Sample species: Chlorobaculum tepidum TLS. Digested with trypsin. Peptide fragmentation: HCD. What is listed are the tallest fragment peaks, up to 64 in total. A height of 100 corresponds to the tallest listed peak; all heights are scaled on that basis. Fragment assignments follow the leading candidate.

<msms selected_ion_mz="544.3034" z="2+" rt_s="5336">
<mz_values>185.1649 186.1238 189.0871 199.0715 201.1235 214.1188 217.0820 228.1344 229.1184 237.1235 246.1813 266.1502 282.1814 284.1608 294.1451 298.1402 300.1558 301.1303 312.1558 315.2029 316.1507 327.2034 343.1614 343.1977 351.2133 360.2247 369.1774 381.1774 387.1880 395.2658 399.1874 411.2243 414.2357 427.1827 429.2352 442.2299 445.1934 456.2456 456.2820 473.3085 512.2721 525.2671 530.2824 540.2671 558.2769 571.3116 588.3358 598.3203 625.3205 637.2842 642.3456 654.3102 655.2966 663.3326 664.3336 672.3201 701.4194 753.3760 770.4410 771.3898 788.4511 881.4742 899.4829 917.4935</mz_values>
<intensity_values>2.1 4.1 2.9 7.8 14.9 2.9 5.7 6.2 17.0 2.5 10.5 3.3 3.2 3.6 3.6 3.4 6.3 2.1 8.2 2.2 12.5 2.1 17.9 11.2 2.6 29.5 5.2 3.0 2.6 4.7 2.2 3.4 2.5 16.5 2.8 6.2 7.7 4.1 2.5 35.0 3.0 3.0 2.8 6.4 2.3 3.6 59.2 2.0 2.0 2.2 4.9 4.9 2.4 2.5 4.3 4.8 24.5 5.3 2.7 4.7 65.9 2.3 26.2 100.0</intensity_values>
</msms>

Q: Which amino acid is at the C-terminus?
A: K, that is, lysine.

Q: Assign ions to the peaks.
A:
internal NV-28: 186.1238
internal ES-28: 189.0871
internal ES-18: 199.0715
internal SI: 201.1235
internal NV: 214.1188
internal ES: 217.0820
internal LN: 228.1344
internal VE: 229.1184
y2: 246.1813
internal VES-18: 298.1402
b3: 300.1558
internal VES: 316.1507
internal LNV: 327.2034
internal DLN: 343.1614
y3-17: 343.1977
y6^2+: 351.2133
y3: 360.2247
b4-18: 369.1774
b4: 387.1880
internal VESI: 429.2352
internal DLNV: 442.2299
internal ESID: 445.1934
internal IDLN: 456.2456
y4-17: 456.2820
y4: 473.3085
y5-17: 571.3116
y5: 588.3358
y6: 701.4194
y7-18: 770.4410
y7: 788.4511
y8-18: 899.4829
y8: 917.4935

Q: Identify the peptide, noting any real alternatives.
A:
1) AVESIDLNVK, probability 0.99

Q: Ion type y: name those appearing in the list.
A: y2, y3, y4, y5, y6, y7 and y8.

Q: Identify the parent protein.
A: LipD protein, putative (CT2049, Q8KAV2), residues 160 to 169.

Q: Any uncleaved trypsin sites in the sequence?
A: No site was missed.

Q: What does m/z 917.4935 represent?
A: For m/z 917.4935, the assignment is y8: the last 8 residues (ESIDLNVK), charge 1+.